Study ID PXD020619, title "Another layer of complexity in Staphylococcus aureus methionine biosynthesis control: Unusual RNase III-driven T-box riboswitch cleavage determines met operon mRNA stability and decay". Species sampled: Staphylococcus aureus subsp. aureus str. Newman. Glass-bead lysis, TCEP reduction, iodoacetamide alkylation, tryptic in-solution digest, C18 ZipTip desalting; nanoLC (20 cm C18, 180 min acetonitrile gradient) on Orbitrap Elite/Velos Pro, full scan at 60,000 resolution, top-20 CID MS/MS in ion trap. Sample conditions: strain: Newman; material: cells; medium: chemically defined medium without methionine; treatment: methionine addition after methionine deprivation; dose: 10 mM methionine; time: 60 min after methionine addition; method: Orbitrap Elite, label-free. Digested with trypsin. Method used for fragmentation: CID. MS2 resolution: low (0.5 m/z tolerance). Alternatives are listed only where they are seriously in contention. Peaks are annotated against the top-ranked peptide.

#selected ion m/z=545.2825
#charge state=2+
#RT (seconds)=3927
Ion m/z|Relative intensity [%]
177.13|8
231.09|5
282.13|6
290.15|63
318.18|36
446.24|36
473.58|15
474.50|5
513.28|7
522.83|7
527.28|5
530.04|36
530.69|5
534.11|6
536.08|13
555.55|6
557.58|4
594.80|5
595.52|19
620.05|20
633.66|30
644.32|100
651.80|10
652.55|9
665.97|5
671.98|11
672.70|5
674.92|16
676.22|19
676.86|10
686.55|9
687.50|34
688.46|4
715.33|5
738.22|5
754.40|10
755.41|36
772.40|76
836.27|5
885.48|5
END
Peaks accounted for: y6 at 644.32 | y7 at 772.40 | y8 at 885.48 | b2 at 318.18 | b3 at 446.24 | b6 at 715.33 | y7-H2O at 754.40 | a1 at 177.13 | a2 at 290.15 | prec-H2O^2+ at 536.08
Proposed sequence: (cam)-FLQPGDEVK (prob. 0.85)
Modifications: carbamidomethylation on the N-terminus | Formula: C49H76N12O16 | Monoisotopic mass: 1088.5502 Da | Backbone bonds with an ion: 4 of 8 | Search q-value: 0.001 | Protein's organism: Staphylococcus aureus | Measured neutral mass: 1088.550 Da | Order not fixed by the main ion series: P4-D6, E7-K9